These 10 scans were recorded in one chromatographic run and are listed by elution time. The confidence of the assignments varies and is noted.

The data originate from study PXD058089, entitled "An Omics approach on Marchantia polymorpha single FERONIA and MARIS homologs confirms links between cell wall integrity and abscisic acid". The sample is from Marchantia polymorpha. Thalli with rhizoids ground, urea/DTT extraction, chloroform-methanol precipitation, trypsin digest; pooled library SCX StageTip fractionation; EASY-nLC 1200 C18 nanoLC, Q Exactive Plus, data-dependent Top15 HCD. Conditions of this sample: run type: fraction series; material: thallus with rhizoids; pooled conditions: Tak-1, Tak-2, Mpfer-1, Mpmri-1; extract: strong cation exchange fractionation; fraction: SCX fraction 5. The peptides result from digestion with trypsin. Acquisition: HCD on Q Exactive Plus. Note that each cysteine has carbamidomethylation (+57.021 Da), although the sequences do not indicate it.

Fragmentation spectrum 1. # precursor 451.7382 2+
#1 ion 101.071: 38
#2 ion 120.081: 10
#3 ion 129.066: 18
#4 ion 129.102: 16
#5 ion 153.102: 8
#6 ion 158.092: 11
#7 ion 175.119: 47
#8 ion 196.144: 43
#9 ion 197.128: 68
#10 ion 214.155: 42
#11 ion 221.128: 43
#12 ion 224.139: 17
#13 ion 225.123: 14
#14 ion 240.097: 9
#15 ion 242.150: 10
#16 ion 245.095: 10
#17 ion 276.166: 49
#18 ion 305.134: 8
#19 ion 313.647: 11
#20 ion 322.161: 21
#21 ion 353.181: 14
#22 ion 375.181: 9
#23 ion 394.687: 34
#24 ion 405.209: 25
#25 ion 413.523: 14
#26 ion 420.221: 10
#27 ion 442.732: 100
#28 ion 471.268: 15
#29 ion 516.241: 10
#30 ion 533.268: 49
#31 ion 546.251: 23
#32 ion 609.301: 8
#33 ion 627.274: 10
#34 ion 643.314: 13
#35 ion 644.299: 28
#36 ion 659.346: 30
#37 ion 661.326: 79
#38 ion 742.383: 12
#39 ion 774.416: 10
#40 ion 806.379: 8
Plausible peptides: {"QIQQETR": "99%"}
Assignments: a1 = 101.071; y1-NH3 = 158.092; y1 = 175.119; a2 = 214.155; b2-H2O = 224.139; b2-NH3 = 225.123; b2 = 242.150; y2 = 276.166; y5-H2O++ = 322.161; b3-NH3 = 353.181; y3 = 405.209; parent-H2O++ = 442.732; y4-NH3 = 516.241; y4 = 533.268; b5-H2O = 609.301; y5-H2O = 643.314; y5-NH3 = 644.299; y5 = 661.326; y6 = 774.416

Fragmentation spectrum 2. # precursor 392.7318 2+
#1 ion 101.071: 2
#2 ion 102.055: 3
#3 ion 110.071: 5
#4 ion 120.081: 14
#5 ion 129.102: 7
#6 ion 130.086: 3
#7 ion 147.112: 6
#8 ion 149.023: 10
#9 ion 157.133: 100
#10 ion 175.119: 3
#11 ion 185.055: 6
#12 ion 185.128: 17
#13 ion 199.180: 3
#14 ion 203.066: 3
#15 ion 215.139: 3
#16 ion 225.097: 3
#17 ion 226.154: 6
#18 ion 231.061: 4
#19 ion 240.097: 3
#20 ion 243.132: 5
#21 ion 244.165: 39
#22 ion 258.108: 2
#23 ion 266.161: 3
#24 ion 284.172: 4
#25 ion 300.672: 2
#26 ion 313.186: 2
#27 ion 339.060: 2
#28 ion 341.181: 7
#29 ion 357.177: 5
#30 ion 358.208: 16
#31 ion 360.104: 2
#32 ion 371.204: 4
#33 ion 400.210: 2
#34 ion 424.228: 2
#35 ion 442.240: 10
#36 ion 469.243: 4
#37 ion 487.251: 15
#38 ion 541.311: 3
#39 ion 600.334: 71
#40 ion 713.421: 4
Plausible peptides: {"AILENPK": "99%"}
Assignments: imm(E) = 102.055; y1-H2O = 129.102; y1-NH3 = 130.086; y1 = 147.112; a2 = 157.133; b2 = 185.128; int LE-CO = 215.139; y2-H2O = 226.154; int LE = 243.132; y2 = 244.165; y5++ = 300.672; y3-NH3 = 341.181; int LEN = 357.177; y3 = 358.208; y4-H2O = 469.243; y4 = 487.251; y5 = 600.334; y6 = 713.421
Apparently also in the isolation window: DDEQFVASHK [z=3] - b2 = 231.061; y2 = 284.172; b3 = 360.104; y3 = 371.204; y4 = 442.240; y5 = 541.311

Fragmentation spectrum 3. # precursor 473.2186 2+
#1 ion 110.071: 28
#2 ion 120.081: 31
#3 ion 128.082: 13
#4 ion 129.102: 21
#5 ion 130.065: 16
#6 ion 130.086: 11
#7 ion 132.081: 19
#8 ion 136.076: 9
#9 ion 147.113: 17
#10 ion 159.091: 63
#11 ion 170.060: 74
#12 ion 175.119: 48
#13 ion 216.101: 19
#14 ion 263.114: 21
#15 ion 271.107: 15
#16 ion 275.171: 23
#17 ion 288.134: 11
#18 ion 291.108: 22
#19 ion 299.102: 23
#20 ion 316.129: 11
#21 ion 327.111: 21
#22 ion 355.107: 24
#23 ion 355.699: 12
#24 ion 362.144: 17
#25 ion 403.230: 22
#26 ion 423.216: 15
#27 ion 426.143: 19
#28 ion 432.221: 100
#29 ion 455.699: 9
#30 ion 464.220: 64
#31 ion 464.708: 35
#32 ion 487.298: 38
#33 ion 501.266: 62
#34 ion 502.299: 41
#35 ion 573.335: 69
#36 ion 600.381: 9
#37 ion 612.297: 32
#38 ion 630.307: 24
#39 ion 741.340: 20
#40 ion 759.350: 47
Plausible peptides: {"WEEPEGAK": "99%"}
Assignments: y1-H2O = 129.102; y1-NH3 = 130.086; y1 = 147.113; imm(W) = 159.091; y3 = 275.171; a2 = 288.134; b2 = 316.129; parent-NH3++ = 464.708; y5 = 501.266; y6-H2O = 612.297; y6 = 630.307; y7-H2O = 741.340; y7 = 759.350

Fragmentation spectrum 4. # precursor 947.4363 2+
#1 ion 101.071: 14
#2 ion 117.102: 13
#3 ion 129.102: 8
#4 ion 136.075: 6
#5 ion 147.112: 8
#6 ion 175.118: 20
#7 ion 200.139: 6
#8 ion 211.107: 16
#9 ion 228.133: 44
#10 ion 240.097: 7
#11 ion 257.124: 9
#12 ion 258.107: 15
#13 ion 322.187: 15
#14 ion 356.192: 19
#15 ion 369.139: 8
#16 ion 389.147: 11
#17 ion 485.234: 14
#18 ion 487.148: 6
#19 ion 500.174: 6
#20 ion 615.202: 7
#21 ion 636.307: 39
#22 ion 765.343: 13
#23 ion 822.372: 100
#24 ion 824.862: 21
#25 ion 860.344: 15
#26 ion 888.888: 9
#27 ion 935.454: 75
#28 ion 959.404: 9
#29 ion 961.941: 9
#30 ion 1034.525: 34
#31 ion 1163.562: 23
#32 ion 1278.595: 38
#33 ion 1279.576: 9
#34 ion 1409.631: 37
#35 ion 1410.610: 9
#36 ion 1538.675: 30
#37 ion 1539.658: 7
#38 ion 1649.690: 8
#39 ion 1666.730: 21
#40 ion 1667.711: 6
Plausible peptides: {"VQQEMDEVLGEGQEFR": "65%", "VQQEMDEVLGEGEQFR": "35%"}
Assignments (top candidate): imm(Q) = 101.071; y1 = 175.118; a2 = 200.139; b2-NH3 = 211.107; b2 = 228.133; int QE-H2O = 240.097; int QQ = 257.124; int QE = 258.107; y2 = 322.187; b3 = 356.192; int QEM = 389.147; b4 = 485.234; y5 = 636.307; y6 = 765.343; y7 = 822.372; y14-H2O++ = 824.862; b7 = 860.344; y15-H2O++ = 888.888; y8 = 935.454; b8 = 959.404; y9 = 1034.525; y10 = 1163.562; y11 = 1278.595; y12 = 1409.631; y13 = 1538.675; y14 = 1666.730

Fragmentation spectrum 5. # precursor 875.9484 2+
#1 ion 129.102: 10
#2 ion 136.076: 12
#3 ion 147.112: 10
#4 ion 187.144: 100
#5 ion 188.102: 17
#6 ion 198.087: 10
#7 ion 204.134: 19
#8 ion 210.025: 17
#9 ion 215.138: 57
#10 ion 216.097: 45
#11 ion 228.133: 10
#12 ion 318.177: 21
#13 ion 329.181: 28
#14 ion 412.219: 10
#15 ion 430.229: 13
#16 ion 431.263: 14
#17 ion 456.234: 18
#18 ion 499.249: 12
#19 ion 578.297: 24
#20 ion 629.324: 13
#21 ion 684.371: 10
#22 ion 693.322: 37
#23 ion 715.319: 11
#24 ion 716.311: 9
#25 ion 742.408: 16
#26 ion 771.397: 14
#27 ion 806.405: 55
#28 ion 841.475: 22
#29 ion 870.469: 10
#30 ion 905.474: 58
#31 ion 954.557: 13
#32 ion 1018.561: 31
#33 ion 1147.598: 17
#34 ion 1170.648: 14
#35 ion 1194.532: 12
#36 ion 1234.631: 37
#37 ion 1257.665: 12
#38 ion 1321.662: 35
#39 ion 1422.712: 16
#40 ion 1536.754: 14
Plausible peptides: {"TLNTSSEIVLDM[+15.9949]LNGK": "99%"}
Assignments: y1-H2O = 129.102; y1 = 147.112; a2 = 187.144; int NT-CO = 188.102; int NT-H2O = 198.087; y2 = 204.134; b2 = 215.138; int NT = 216.097; int LN = 228.133; y3 = 318.177; b3 = 329.181; b4-H2O = 412.219; b4 = 430.229; y4 = 431.263; b5-H2O = 499.249; y5 = 578.297; y6-CH4SO = 629.324; y6 = 693.322; b7-H2O = 715.319; b7-NH3 = 716.311; y7-CH4SO = 742.408; y7 = 806.405; y8-CH4SO = 841.475; y8 = 905.474; y9-CH4SO = 954.557; y9 = 1018.561; y10 = 1147.598; y11 = 1234.631; y12-CH4SO = 1257.665; y12 = 1321.662; y13 = 1422.712; y14 = 1536.754

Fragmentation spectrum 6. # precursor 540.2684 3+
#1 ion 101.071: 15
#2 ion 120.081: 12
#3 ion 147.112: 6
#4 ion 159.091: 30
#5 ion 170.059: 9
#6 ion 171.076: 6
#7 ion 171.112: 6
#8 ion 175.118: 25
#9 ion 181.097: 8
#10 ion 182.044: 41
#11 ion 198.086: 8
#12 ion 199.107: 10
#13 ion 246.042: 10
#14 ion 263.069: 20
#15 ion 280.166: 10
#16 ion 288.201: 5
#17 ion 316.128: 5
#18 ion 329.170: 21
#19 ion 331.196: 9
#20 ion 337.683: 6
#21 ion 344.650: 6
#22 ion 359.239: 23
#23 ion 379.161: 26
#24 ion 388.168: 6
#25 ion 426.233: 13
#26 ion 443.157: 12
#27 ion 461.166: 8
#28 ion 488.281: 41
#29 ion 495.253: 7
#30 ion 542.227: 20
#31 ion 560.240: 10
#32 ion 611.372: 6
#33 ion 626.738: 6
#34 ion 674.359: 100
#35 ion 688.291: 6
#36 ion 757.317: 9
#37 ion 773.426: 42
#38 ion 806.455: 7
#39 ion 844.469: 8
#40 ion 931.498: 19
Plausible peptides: {"DM[+15.9949]PTVQSAVWEALR": "99%"}
Assignments: imm(Q) = 101.071; imm(W) = 159.091; int AV = 171.112; y1 = 175.118; int PT-H2O = 181.097; int PT = 199.107; b2 = 263.069; y2 = 288.201; int WE = 316.128; y5-NH3++ = 329.170; y5++ = 337.683; y3 = 359.239; int PTVQ = 426.233; b4-H2O = 443.157; b4 = 461.166; y4 = 488.281; b5-H2O = 542.227; b5 = 560.240; y5 = 674.359; b6 = 688.291; b7-H2O = 757.317; y6 = 773.426; y7 = 844.469; y8 = 931.498

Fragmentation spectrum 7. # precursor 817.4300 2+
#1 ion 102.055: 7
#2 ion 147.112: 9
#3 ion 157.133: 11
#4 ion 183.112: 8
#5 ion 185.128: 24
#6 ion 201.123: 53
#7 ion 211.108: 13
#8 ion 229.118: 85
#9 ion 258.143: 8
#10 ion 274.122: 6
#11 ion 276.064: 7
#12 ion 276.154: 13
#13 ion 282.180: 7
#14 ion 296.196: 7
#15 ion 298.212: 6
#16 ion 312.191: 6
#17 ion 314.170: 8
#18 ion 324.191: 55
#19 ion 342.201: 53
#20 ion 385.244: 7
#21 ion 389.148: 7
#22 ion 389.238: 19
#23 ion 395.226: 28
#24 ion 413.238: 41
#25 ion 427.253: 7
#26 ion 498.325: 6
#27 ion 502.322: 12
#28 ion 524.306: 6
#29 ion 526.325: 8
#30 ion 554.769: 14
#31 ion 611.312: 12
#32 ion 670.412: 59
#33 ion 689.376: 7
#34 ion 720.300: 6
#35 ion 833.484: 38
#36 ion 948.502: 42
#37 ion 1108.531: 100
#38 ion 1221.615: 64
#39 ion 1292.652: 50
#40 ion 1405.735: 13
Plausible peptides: {"EVLALCDYPALLEK": "99%"}
Assignments: a1 = 102.055; y1 = 147.112; int LA-CO = 157.133; int LA = 185.128; a2 = 201.123; b2-H2O = 211.108; b2 = 229.118; y2-H2O = 258.143; int LC = 274.122; int CD = 276.064; y2 = 276.154; int PAL = 282.180; int LAL = 298.212; b3-H2O = 324.191; b3 = 342.201; a4 = 385.244; int LCD = 389.148; y3 = 389.238; b4-H2O = 395.226; b4 = 413.238; int ALLE = 427.253; a5 = 498.325; y4 = 502.322; int PALLE = 524.306; b5 = 526.325; y9++ = 554.769; y10++ = 611.312; y6 = 670.412; y8 = 948.502; y9 = 1108.531; y10 = 1221.615; y11 = 1292.652; y12 = 1405.735

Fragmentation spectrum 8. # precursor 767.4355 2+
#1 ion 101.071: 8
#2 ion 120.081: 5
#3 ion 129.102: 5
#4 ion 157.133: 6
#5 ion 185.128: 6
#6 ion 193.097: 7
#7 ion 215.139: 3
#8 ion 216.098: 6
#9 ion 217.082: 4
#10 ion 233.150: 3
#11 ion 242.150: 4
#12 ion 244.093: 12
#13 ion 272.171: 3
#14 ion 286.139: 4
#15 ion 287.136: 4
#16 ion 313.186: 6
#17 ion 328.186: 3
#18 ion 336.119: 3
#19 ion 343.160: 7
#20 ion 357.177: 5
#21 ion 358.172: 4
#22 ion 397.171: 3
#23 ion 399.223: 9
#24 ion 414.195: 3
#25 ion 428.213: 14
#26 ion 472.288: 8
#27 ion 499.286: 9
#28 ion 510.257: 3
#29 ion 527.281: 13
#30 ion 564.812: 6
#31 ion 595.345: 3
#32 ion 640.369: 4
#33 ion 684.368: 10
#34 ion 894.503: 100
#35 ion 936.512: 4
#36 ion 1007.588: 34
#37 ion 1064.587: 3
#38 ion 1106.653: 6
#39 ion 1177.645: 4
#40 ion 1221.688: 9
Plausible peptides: {"ALQDVLPLPDLSPR": "99%"}
Assignments: imm(Q) = 101.071; a2 = 157.133; b2 = 185.128; int QD-CO = 216.098; int LQ = 242.150; int QD = 244.093; y2 = 272.171; b3 = 313.186; int DVL = 328.186; int QDV = 343.160; int LQD = 357.177; b4 = 428.213; y4 = 472.288; a5 = 499.286; b5-NH3 = 510.257; b5 = 527.281; b6 = 640.369; y6 = 684.368; y8 = 894.503; y9 = 1007.588; y10 = 1106.653; y11 = 1221.688

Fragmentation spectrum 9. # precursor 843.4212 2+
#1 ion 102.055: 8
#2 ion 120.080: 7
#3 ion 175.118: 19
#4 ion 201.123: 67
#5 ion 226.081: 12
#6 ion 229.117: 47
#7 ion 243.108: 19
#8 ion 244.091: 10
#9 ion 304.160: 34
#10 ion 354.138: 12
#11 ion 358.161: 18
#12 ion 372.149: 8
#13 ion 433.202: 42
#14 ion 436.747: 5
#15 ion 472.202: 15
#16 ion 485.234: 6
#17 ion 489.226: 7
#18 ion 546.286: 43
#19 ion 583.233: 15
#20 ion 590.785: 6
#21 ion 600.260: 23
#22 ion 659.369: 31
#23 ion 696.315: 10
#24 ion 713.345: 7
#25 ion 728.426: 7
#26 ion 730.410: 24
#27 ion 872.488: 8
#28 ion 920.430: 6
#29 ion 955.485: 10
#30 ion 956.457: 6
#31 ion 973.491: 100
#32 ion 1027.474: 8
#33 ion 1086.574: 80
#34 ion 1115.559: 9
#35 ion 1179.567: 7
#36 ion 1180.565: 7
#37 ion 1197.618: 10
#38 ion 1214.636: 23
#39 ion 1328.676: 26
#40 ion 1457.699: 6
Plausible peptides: {"DLENQLENALLEER": "99%"}
Assignments: imm(E) = 102.055; y1 = 175.118; a2 = 201.123; int EN-H2O = 226.081; b2 = 229.117; int NQ = 243.108; int EN = 244.091; y2 = 304.160; int ENQ-H2O = 354.138; b3 = 358.161; int ENQ = 372.149; y3 = 433.202; b4 = 472.202; int LENQ = 485.234; y4 = 546.286; b5-NH3 = 583.233; b5 = 600.260; y5 = 659.369; b6-NH3 = 696.315; b6 = 713.345; y6 = 730.410; y8-H2O = 955.485; y8-NH3 = 956.457; y8 = 973.491; b9 = 1027.474; y9 = 1086.574; y10 = 1214.636; y11 = 1328.676

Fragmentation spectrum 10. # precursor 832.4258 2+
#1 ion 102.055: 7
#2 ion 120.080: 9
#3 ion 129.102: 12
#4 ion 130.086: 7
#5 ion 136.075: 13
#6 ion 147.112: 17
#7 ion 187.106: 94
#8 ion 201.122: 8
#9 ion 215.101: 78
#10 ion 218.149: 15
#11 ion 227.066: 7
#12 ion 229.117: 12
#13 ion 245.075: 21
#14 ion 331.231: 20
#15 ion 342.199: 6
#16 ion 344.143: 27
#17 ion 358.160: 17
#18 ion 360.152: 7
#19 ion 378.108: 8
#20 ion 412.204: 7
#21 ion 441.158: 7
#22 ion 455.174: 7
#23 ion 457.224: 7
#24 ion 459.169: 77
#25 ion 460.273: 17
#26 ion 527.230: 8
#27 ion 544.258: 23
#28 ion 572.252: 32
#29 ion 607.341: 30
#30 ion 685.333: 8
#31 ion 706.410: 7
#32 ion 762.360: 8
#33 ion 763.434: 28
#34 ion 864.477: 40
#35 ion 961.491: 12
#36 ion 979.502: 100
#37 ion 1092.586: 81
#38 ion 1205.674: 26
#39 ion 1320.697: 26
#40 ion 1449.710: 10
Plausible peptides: {"DVEDLLDTGVFELAK": "99%"}
Assignments: imm(E) = 102.055; imm(F) = 120.080; y1-H2O = 129.102; y1-NH3 = 130.086; y1 = 147.112; a2 = 187.106; y2-NH3 = 201.122; b2 = 215.101; y2 = 218.149; int ED-H2O = 227.066; int VE = 229.117; int ED = 245.075; y3 = 331.231; int DLL = 342.199; b3 = 344.143; int EDL = 358.160; b4-H2O = 441.158; int VEDL = 457.224; b4 = 459.169; y4 = 460.273; a5 = 544.258; b5 = 572.252; y5 = 607.341; b6 = 685.333; y6 = 706.410; y7 = 763.434; y8 = 864.477; y9-H2O = 961.491; y9 = 979.502; y10 = 1092.586; y11 = 1205.674; y12 = 1320.697